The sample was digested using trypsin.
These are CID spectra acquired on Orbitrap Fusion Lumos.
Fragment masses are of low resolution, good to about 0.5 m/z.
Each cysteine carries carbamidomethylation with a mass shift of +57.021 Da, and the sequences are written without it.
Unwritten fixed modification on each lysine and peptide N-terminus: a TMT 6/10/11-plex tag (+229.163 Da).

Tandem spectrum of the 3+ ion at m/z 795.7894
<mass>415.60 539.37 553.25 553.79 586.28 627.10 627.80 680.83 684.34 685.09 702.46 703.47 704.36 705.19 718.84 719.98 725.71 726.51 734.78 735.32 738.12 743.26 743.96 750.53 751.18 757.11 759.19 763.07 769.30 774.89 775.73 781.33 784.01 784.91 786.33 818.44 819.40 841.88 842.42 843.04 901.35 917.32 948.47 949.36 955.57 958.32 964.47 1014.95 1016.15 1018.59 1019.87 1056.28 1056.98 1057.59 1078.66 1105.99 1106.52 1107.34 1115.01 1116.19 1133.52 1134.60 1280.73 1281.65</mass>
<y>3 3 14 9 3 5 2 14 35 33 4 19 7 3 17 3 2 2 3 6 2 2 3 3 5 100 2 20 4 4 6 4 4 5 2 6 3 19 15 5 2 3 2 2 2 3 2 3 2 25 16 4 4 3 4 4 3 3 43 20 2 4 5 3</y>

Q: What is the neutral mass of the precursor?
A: First m/z − 1.00728, then × 3: 2384.346 Da.

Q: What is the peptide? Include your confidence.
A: EIKFEFDTVDKLDV, high, 99%

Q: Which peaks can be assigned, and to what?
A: b13^3+ 757.11, b7^2+ 684.34, y7 1018.59, b10^2+ 841.88, y4 703.47, b12^3+ 718.84, b5^2+ 553.25, b11^3+ 680.83, y4 M+1 704.36, y5 818.44, y9 1280.73, b13^2+ 1134.60, y5 M+1 819.40, y9 M+1 1281.65

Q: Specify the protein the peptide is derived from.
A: Ribulose bisphosphate carboxylase large chain (rbcL, A5CKB9), residues 456 to 469 (not unique: other genes encoding it, 1).

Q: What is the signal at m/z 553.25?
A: That's b5^2+ at m/z 553.25, in other words the first 5 residues (EIKFE), charge 2+.